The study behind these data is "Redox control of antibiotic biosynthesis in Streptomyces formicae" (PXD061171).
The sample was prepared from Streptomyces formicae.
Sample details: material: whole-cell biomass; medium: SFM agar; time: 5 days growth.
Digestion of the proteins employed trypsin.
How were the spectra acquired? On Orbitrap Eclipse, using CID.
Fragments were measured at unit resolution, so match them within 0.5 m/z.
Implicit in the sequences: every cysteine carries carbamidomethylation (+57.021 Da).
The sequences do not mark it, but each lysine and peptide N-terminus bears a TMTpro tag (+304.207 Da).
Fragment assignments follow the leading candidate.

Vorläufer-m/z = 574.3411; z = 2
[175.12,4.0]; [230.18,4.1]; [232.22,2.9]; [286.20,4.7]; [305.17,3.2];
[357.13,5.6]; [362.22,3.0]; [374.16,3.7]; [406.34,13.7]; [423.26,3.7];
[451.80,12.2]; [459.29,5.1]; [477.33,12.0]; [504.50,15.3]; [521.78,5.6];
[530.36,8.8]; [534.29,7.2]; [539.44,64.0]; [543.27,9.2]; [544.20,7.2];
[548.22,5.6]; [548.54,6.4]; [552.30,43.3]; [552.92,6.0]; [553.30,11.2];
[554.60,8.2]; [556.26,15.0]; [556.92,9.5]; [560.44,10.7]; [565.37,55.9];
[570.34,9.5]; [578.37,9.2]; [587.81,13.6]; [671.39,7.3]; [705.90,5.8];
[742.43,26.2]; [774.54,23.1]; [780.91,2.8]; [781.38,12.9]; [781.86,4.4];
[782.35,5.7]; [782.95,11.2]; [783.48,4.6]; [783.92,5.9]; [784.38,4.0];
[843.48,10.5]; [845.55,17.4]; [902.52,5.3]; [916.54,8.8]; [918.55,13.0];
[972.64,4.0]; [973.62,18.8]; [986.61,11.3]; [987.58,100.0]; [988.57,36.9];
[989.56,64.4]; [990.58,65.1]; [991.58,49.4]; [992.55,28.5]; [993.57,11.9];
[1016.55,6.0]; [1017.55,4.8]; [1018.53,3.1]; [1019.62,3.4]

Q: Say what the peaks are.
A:
175.12: y1 +R
374.16: y4 +AGA
570.34: y6 +PV
671.39: y7 +T
742.43: y8 +A
406.34: b1 +T
477.33: b2 +A
578.37: b3 +T
774.54: b5 +PV
845.55: b6 +A
902.52: b7 +G
973.62: b8 +A
286.20: y3-NH3
357.13: y4-NH3
459.29: b2-H2O
560.44: b3-H2O
565.37: precursor-H2O++

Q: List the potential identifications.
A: TATPVAGAR, firm, 99%

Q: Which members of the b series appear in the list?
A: b1, b2, b3, b5, b6, b7 and b8.

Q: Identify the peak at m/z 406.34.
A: Ion b1 is the peak at m/z 406.34: the first residue (T), charge 1+.